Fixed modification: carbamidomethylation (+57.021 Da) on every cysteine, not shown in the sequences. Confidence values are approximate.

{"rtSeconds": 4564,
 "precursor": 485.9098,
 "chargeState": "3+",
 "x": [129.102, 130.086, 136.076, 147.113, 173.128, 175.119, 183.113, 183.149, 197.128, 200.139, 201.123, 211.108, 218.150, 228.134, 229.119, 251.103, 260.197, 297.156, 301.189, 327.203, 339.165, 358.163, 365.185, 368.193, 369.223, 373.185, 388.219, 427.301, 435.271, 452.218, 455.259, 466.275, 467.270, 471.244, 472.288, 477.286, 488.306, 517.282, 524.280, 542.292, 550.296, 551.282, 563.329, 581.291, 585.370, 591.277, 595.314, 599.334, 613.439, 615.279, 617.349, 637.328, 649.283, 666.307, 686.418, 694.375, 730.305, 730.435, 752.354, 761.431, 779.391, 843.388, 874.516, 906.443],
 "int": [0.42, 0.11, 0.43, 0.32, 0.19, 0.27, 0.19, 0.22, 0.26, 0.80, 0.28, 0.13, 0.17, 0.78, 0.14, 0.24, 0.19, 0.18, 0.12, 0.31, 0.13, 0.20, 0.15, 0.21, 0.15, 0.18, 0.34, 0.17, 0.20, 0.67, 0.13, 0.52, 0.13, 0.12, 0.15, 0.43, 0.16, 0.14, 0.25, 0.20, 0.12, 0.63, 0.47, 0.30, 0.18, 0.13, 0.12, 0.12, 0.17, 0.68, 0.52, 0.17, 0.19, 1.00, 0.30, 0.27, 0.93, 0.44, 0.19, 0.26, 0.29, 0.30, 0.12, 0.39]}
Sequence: NIVQSALDYSM[Oxidation]AK
Reliability: confident, 99%
Next best: none found
Precursor error: +0.0 ppm
Share of listed intensity explained: 51%
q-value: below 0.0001
Measured neutral mass: 1454.708 Da
Assignments:
* 666.307 = y6-CH4SO
* 730.305 = y6
* 200.139 = a2
* 228.134 = b2
* 615.279 = y5
* 452.218 = y4
* 551.282 = y5-CH4SO
* 136.076 = imm. Y
* 129.102 = y1-H2O
* 388.219 = y4-CH4SO
* 147.113 = y1
* 327.203 = b3
* 843.388 = y7
* 779.391 = y7-CH4SO
* 201.123 = y2-NH3
* 524.280 = b5-H2O
* 542.292 = b5
* 218.150 = y2
* 365.185 = y3
* 455.259 = b4
* 211.108 = b2-NH3
* 595.314 = b6-H2O
* 301.189 = y3-CH4SO
* 130.086 = y1-NH3

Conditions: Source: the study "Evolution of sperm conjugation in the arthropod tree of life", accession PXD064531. The sample: organism: Cuerna striata; material: spermatostyles (pooled from several males); extract: SDS-PAGE gel slice, in-gel tryptic digest; fraction: gel slice 2. Digested with trypsin. Run on Orbitrap Fusion Lumos.